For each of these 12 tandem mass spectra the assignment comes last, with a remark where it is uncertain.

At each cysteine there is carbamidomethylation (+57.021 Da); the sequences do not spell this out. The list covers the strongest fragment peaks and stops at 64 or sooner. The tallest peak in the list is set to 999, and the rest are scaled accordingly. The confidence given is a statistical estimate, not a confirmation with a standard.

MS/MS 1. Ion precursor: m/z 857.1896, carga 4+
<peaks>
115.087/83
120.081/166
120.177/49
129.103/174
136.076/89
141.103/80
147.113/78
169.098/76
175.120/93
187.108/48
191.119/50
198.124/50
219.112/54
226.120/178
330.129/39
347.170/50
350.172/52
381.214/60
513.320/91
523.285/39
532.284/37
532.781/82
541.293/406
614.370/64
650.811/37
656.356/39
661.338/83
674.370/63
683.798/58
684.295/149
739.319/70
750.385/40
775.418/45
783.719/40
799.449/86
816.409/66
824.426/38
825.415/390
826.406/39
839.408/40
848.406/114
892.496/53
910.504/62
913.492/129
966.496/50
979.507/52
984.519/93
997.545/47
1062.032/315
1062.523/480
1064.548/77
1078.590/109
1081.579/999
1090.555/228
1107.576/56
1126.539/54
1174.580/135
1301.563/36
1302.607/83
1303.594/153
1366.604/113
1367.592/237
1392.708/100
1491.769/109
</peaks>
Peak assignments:
147.113	y1 +K
381.214	y3 +SF
523.285	y5 +AA
1126.539	y10
650.811	y12^2+ +SS
1062.032	y19^2+
1174.580	y21^2+ +PQ
839.408	y23^3+ +PA
910.504	b9
1078.590	b11 +PA
129.103	y1-H2O
825.415	y15-NH3^2+
892.496	b9-H2O
120.081	imm. F
136.076	imm. Y
Peptide: AKTQTPPVSPAPQPTEERLPSSPVYEDAASFK
Reliability: 0.90
Molecular formula: C152H237N39O51
Mass error: +4.2 ppm
Order not shown by the fragments: A1-S9, P10-A11, P12-Q13, P14-P20, P23-D27, S30-F31

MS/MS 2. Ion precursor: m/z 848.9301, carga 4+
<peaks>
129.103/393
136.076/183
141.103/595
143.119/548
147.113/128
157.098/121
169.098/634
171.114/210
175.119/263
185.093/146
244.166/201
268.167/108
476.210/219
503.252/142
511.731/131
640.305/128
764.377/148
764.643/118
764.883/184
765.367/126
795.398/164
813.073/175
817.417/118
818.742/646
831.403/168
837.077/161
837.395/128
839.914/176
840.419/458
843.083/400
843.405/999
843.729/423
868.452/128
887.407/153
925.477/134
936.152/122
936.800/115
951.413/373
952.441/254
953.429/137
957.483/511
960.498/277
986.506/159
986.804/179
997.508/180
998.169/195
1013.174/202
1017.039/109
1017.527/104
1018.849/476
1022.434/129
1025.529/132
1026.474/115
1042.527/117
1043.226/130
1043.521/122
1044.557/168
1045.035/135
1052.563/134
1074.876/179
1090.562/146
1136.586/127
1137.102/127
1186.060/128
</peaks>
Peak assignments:
147.113	y1 +K
951.413	y8
476.210	y8^2+
511.731	y9^2+ +A
1090.562	y21^2+
957.483	y28^3+
986.506	y29^3+ +S
1018.849	y30^3+ +P
1042.527	y31^3+ +A
1074.876	y32^3+ +P
171.114	b2 +AV
268.167	b3 +P
129.103	y1-H2O
143.119	a2
Peptide: AVPAPSPGPTHNSPELGRPPAAGVLAPDM(+15.99)SDKDK
Reliability: 0.60

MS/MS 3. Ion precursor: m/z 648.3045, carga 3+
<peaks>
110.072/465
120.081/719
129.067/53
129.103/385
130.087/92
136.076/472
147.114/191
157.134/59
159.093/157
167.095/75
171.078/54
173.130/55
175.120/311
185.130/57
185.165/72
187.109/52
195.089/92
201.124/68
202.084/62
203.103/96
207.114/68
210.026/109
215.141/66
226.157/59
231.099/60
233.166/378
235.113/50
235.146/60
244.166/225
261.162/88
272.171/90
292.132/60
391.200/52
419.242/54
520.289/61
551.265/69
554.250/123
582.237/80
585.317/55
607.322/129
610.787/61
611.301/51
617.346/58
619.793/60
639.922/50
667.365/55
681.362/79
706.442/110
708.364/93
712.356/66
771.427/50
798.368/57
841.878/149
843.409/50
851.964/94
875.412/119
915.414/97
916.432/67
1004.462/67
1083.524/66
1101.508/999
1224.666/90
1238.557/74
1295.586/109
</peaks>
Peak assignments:
175.120	y1 +R
611.301	y4 +CLY
712.356	y5 +T
875.412	y6 +Y
1004.462	y7 +E
1101.508	y8 +P
551.265	y8^2+
1238.557	y9 +H
619.793	y9^2+
1295.586	y10 +G
798.368	y12^2+ +NW
841.878	y13^2+ +S
915.414	y14^2+ +F
261.162	b2 +IF
610.787	y9-H2O^2+
233.166	a2
167.095	int(GH-CO)
195.089	int(GH)
202.084	int(SN)
110.072	imm. H
120.081	imm. F
136.076	imm. Y
159.093	imm. W
Peptide: IFSNWGHPEYTCLYR
Reliability: 0.99
Molecular formula: C90H123N23O24S
Mass error: +4.4 ppm
Order not shown by the fragments: N4-W5, C12-Y14

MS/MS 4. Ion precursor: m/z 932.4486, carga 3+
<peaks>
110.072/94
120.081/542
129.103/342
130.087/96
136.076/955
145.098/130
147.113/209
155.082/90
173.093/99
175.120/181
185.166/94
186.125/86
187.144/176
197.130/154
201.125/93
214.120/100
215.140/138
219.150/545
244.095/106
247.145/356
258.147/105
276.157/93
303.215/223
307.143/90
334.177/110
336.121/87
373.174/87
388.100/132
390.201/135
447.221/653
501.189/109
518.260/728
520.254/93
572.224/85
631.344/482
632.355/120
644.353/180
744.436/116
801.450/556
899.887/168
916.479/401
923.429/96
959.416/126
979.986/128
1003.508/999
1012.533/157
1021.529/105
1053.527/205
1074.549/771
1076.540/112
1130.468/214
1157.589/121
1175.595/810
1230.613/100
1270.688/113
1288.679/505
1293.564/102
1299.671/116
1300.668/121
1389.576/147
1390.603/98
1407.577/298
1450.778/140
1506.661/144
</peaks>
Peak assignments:
175.120	y1 +R
303.215	y2 +K
979.986	y16^2+
1053.527	y17^2+ +F
1230.613	y21^2+
336.121	b3 +YGD
110.072	imm. H
120.081	imm. F
136.076	imm. Y
Peptide: YGDPGSLFGFSLAM(+15.99)HWQLQPEDKR
Reliability: 0.60

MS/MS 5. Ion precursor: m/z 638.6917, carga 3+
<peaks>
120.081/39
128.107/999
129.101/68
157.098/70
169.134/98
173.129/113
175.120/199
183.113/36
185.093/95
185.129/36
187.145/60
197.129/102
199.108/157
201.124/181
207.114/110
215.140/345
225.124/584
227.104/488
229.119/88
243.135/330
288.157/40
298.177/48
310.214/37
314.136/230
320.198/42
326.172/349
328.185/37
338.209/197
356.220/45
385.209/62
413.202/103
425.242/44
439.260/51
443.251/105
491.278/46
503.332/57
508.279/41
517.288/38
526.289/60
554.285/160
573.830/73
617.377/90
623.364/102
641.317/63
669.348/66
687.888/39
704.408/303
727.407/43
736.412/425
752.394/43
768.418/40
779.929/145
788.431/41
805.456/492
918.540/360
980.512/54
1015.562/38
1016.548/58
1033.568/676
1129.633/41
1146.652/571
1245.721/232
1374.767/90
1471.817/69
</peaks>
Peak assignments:
1471.817	y12
736.412	y12^2+
779.929	y13^2+ +S
243.135	b2 +EL
356.220	b3 +L
443.251	b4 +S
1374.767	b12
687.888	b12^2+
704.408	y12-CH4SO^2+
727.407	y12-H2O^2+
225.124	b2-H2O
338.209	b3-H2O
425.242	b4-H2O
215.140	a2
298.177	int(LSP)
310.214	int(PVL)
120.081	imm. F
Peptide: ELLSPYSPVLKFFM(+15.99)VK
Reliability: 0.90
Molecular formula: C93H144N18O23S
Mass error: +8.4 ppm
Order not shown by the fragments: E1-L2, P5-F12, F13-K16

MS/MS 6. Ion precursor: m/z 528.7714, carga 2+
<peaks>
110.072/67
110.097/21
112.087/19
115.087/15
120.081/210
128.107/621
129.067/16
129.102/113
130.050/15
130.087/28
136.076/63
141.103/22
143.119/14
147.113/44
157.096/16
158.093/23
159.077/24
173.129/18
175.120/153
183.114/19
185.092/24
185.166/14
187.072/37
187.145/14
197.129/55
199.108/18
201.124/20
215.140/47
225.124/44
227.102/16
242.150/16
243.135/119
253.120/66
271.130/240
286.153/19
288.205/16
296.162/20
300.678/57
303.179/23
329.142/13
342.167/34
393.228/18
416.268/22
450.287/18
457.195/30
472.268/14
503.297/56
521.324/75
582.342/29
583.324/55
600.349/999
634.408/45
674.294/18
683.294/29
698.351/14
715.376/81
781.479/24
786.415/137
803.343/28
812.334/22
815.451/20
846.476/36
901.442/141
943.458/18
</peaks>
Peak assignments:
175.120	y1 +R
450.287	y3 +KF
521.324	y4 +A
158.093	y1-NH3
112.087	imm. R-NH3
120.081	imm. F
Peptide: KM(+15.99)EMAKFR
Reliability: 0.20
Lower-ranked matches: KMEM(+15.99)AKFR (0.15)

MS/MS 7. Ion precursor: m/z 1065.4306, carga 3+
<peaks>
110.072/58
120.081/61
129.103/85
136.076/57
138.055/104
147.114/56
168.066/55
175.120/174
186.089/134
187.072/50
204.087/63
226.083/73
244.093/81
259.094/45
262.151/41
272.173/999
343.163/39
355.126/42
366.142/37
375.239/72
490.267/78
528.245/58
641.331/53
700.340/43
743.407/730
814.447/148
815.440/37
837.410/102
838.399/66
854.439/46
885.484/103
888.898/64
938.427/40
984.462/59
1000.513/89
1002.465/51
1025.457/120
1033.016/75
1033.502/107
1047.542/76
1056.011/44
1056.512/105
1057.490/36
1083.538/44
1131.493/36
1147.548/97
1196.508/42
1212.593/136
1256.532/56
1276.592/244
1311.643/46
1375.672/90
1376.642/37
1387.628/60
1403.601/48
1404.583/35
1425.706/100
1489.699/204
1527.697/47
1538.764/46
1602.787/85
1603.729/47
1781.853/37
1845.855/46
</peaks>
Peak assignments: none
Peptide: unassigned

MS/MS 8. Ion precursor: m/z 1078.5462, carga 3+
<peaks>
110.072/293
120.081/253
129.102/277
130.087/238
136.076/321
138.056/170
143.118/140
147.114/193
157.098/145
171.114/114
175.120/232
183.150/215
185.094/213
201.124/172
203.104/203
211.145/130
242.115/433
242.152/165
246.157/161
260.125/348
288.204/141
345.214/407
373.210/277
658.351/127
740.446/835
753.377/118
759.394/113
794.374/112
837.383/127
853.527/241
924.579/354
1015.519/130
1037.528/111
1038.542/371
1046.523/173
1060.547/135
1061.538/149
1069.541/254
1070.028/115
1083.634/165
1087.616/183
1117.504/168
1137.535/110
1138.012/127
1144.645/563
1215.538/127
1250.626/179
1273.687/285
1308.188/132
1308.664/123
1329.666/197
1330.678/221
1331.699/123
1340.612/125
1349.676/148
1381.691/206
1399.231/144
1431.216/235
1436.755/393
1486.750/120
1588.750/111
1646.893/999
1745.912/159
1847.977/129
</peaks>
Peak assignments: none
Peptide: unknown

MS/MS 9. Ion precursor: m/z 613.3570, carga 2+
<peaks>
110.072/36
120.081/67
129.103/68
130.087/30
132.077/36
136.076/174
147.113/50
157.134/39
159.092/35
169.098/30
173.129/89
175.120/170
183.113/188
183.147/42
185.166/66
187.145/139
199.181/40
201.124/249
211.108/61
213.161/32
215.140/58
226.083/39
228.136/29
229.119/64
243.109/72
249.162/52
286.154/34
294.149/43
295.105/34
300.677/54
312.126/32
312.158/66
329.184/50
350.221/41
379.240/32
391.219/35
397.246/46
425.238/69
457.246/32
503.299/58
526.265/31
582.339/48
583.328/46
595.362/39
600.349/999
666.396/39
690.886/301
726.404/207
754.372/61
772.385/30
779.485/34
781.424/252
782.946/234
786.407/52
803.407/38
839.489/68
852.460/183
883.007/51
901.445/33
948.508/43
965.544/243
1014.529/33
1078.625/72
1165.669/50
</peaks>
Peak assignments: none
Peptide: no reliable match

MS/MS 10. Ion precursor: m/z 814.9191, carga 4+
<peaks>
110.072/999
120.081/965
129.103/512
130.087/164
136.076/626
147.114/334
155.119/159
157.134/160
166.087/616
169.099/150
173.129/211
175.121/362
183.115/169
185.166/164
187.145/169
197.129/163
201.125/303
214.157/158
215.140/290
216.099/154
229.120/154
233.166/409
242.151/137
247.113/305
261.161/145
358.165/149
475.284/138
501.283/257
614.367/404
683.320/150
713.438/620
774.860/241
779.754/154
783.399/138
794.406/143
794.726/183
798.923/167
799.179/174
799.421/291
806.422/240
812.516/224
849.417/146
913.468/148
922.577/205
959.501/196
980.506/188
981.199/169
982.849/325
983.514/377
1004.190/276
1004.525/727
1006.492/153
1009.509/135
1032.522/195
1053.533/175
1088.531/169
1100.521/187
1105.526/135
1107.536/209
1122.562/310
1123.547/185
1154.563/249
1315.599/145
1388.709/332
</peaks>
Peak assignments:
175.121	y1 +R
501.283	y5
614.367	y6 +I
713.438	y7 +V
812.516	y8 +V
475.284	y9^2+ +H
980.506	y27^3+
1004.190	y28^3+ +A
247.113	b2 +VM(+15.99)
1154.563	b21^2+
183.115	b2-CH4SO
798.923	parent-CH4SO^4+
216.099	int(TGG)
110.072	imm. H
799.179	parent-CH4SO^4+ isotope
1004.525	y28^3+ isotope
Peptide: VM(+15.99)ATTGGTNLRDDIM(+15.99)RLDDTVHVVIATPGR
Reliability: 0.60

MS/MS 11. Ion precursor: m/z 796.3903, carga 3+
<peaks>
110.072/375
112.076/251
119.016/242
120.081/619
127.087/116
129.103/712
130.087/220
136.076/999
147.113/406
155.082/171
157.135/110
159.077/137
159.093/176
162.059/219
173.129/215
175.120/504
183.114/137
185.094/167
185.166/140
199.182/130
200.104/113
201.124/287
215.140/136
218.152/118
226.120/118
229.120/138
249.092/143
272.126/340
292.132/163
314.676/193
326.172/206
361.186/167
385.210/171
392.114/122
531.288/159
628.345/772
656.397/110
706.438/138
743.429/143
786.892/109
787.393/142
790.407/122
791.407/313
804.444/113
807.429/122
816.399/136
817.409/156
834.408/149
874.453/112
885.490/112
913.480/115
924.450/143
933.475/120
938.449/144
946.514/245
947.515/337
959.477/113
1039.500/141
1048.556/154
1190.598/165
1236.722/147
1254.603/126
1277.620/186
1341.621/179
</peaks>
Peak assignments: none
Peptide: unassigned

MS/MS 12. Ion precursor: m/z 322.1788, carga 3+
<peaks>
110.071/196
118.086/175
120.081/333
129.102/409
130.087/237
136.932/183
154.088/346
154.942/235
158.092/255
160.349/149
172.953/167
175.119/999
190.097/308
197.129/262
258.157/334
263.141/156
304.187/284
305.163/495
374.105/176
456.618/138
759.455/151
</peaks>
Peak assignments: none
Peptide: no reliable match

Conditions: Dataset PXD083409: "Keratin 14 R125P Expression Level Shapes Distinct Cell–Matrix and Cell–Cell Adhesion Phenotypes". The sample under study is from Homo sapiens. Experimental condition: material: integrin adhesion complexes from keratinocytes; time: 72 h culture; extract: DTBP-crosslinked integrin adhesion complex isolation, in-gel trypsin digestion. The protease here was trypsin. The measurements were made on Q Exactive HF.